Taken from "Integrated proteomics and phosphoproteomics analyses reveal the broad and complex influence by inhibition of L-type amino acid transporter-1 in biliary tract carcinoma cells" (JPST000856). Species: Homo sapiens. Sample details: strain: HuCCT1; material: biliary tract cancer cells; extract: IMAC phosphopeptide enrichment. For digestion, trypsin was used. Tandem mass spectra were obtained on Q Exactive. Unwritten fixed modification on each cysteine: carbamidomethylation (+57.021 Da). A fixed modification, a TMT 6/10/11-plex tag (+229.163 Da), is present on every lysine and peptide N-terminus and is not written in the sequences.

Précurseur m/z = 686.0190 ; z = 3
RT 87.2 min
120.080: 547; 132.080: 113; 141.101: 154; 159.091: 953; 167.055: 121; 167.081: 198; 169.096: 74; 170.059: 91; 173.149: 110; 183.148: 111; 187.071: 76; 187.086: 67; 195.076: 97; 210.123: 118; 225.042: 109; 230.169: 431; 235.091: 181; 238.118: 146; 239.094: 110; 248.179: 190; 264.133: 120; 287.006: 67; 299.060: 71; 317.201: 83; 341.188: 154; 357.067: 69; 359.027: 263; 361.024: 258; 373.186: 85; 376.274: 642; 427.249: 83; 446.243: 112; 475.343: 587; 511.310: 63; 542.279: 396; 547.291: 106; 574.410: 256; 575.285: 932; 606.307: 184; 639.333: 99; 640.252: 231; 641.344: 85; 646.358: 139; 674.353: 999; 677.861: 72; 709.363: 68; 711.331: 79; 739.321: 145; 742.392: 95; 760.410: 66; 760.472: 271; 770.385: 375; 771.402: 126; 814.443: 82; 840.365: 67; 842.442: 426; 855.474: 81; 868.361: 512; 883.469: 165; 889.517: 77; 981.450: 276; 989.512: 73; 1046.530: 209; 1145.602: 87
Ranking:
- S[Phospho]QDVELWEGEVVK (99%)
Molecular formula: C83[13C]8H145N18[15N]2O31P | Calculated mass: 2055.0331 Da | Precursor error: +1.0 ppm | Explained intensity: 41% | Bond coverage: 9 of 12 | Measured neutral mass: 2055.035 Da | Stretches of unproven order: S1-D3, G9-E10
Peak assignments: immonium W = 159.09; whole tag = 230.17; y(1) = 376.27; b(2)-H3PO4 = 427.25; y(2) = 475.34; b(3)-H3PO4 = 542.28; y(3) = 574.41; b(3) = 640.25; b(4)-H3PO4 = 641.34; b(4) = 739.32; y(5) = 760.47; b(5)-H3PO4 = 770.39; a(5) = 840.37; b(5) = 868.36; b(6)-H3PO4 = 883.47; y(6) = 889.52; b(6) = 981.45